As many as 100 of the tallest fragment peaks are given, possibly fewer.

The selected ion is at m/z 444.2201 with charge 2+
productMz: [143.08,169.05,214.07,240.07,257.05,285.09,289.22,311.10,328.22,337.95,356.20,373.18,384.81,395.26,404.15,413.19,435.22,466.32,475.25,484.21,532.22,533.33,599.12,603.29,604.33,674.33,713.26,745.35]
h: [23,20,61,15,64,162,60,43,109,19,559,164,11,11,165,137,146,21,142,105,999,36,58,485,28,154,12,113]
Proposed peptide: AAAAAGADGGR
Match confidence: 99%
Close rivals: none
Mods: none; Chemical formula: C34H58N14O14; Calculated monoisotopic mass: 886.4257 Da; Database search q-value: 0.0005; Protein match: Major ampullate spidroin 3B variant 1 (MaSp3B1, A0A8X6QY90); Location: 479-489; Protein's organism: Nephila pilipes; Peptide ends: one end was not made by the enzyme; Stretches of unproven order: none
What each peak is: y_3 = 289.22; y_4 = 404.15; y_5 = 475.25; y_6 = 532.22; y_7 = 603.29; y_8 = 674.33; y_9 = 745.35; y_9^2 = 373.18; b_2 = 143.08; b_4 = 285.09; b_5 = 356.20; b_6 = 413.19; b_7 = 484.21; b_8 = 599.12; b_10 = 713.26; b_6-H2O = 395.26; b_7-H2O = 466.32; a_4 = 257.05; a_5 = 328.22; p-H2O^2 = 435.22; y_6 13C = 533.33; y_7 13C = 604.33

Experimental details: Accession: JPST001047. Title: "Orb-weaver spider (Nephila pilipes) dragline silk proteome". The sample analysed here came from Nephila pilipes. Experimental condition: material: dragline silk. Protease used: trypsin. Instrument of acquisition: LTQ Orbitrap. Low-resolution MS/MS; allow 0.5 m/z on fragment masses.